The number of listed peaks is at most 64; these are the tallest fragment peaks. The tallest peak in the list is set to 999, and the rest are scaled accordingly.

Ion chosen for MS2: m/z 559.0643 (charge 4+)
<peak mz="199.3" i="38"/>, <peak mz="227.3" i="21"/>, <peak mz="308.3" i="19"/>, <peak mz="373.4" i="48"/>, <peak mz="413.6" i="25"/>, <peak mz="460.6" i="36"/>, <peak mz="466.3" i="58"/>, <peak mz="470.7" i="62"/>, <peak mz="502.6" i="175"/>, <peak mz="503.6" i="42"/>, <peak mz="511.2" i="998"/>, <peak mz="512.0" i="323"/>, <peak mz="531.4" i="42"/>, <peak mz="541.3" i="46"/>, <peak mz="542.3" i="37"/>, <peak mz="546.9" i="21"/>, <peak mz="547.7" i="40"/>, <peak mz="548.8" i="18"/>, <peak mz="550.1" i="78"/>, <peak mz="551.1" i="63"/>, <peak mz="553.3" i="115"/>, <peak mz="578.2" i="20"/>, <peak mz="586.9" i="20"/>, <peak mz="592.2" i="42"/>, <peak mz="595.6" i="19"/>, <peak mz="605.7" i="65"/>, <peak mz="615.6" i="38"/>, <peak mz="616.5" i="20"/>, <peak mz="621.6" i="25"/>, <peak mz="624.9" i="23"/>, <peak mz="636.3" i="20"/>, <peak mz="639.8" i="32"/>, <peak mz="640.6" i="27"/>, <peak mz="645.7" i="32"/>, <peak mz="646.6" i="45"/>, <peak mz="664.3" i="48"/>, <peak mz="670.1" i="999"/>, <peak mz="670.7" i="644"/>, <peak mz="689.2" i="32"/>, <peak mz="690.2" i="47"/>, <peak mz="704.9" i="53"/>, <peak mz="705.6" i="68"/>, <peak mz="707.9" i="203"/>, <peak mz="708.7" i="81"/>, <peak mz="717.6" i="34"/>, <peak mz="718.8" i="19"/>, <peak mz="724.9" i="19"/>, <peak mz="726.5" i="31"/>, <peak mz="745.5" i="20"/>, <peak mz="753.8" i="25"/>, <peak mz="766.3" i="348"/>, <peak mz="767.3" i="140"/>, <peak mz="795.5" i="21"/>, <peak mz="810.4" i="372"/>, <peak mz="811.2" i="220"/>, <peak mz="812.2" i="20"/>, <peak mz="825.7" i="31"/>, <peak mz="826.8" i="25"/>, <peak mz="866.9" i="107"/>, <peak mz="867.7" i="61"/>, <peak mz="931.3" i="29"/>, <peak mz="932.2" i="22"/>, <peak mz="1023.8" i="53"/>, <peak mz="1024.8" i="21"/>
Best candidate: IIGAHFFSPAHVMPLLEVVR [0.90]
Formula: C106H165N27O24S
Theoretical neutral mass: 2232.2242 Da
Precursor mass error: +1.8 ppm
Cleavages seen: 6 of 19
Observed mass: 2232.228 Da
Fragment ions:
<peak mz="199.3" i="38"/> <a2>, <peak mz="227.3" i="21"/> <b2>, <peak mz="308.3" i="19"/> <unassigned>, <peak mz="373.4" i="48"/> <y3>, <peak mz="413.6" i="25"/> <unassigned>, <peak mz="460.6" i="36"/> <unassigned>, <peak mz="466.3" i="58"/> <unassigned>, <peak mz="470.7" i="62"/> <unassigned>, <peak mz="502.6" i="175"/> <b14³⁺ or y4>, <peak mz="503.6" i="42"/> <unassigned>, <peak mz="511.2" i="998"/> <unassigned>, <peak mz="512.0" i="323"/> <unassigned>, <peak mz="531.4" i="42"/> <unassigned>, <peak mz="541.3" i="46"/> <unassigned>, <peak mz="542.3" i="37"/> <unassigned>, <peak mz="546.9" i="21"/> <unassigned>, <peak mz="547.7" i="40"/> <unassigned>, <peak mz="548.8" i="18"/> <unassigned>, <peak mz="550.1" i="78"/> <unassigned>, <peak mz="551.1" i="63"/> <unassigned>, <peak mz="553.3" i="115"/> <unassigned>, <peak mz="578.2" i="20"/> <unassigned>, <peak mz="586.9" i="20"/> <unassigned>, <peak mz="592.2" i="42"/> <unassigned>, <peak mz="595.6" i="19"/> <unassigned>, <peak mz="605.7" i="65"/> <unassigned>, <peak mz="615.6" i="38"/> <unassigned>, <peak mz="616.5" i="20"/> <unassigned>, <peak mz="621.6" i="25"/> <unassigned>, <peak mz="624.9" i="23"/> <unassigned>, <peak mz="636.3" i="20"/> <unassigned>, <peak mz="639.8" i="32"/> <unassigned>, <peak mz="640.6" i="27"/> <unassigned>, <peak mz="645.7" i="32"/> <unassigned>, <peak mz="646.6" i="45"/> <unassigned>, <peak mz="664.3" i="48"/> <unassigned>, <peak mz="670.1" i="999"/> <y18³⁺>, <peak mz="670.7" i="644"/> <unassigned>, <peak mz="689.2" i="32"/> <unassigned>, <peak mz="690.2" i="47"/> <unassigned>, <peak mz="704.9" i="53"/> <b13²⁺>, <peak mz="705.6" i="68"/> <unassigned>, <peak mz="707.9" i="203"/> <y19³⁺>, <peak mz="708.7" i="81"/> <unassigned>, <peak mz="717.6" i="34"/> <unassigned>, <peak mz="718.8" i="19"/> <unassigned>, <peak mz="724.9" i="19"/> <unassigned>, <peak mz="726.5" i="31"/> <unassigned>, <peak mz="745.5" i="20"/> <unassigned>, <peak mz="753.8" i="25"/> <unassigned>, <peak mz="766.3" i="348"/> <unassigned>, <peak mz="767.3" i="140"/> <unassigned>, <peak mz="795.5" i="21"/> <unassigned>, <peak mz="810.4" i="372"/> <b15²⁺>, <peak mz="811.2" i="220"/> <unassigned>, <peak mz="812.2" i="20"/> <unassigned>, <peak mz="825.7" i="31"/> <unassigned>, <peak mz="826.8" i="25"/> <unassigned>, <peak mz="866.9" i="107"/> <b16²⁺>, <peak mz="867.7" i="61"/> <unassigned>, <peak mz="931.3" i="29"/> <unassigned>, <peak mz="932.2" i="22"/> <unassigned>, <peak mz="1023.8" i="53"/> <unassigned>, <peak mz="1024.8" i="21"/> <unassigned>

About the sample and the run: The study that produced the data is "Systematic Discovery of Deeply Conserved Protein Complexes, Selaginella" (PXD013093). The sample under study is from Selaginella moellendorffii. Cleavage enzyme: trypsin. The instrument was Orbitrap Fusion Lumos. Fragment tolerance: 0.5 m/z.